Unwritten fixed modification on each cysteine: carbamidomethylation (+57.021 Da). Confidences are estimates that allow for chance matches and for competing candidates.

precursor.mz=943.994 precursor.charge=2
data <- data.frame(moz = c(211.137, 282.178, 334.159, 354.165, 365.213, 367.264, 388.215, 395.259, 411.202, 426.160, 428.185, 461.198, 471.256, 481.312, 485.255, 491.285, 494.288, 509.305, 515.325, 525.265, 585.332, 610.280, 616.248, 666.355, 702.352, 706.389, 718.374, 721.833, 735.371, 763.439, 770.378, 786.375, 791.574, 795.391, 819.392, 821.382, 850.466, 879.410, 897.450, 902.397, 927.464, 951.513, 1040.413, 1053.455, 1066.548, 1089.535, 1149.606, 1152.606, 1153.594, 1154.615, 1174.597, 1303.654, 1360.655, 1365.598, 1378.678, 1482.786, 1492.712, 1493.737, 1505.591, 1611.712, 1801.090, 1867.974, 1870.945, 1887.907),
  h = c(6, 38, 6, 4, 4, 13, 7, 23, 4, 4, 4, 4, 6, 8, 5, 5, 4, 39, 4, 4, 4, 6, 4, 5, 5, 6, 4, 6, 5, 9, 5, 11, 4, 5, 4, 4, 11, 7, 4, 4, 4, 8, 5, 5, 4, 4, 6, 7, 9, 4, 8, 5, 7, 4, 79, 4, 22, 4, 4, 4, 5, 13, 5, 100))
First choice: (+26.02)-LAALNPESNTSGLDIFAK, low
Measured neutral mass: 1885.973 Da
Fragment annotation: 365.213 y3, 763.439 y7, 850.466 y8, 951.513 y9, 1152.606 y11, 1378.678 y13, 1492.712 y14, 282.178 b3, 395.259 b4, 509.305 b5, 1360.655 y13-18, 718.374 b7-17, 481.312 a5

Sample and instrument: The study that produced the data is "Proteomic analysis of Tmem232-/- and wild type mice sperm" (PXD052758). The sample analysed here came from Mus musculus. Sample conditions: material: sperm from caudal epididymis; time: 8 weeks old; multiplexed genotypes: Tmem232 knockout and wild type. The digest was prepared with trypsin. The mass spectrometer used for acquisition was timsTOF Pro. Note that fragments of known charge are reported as if singly charged.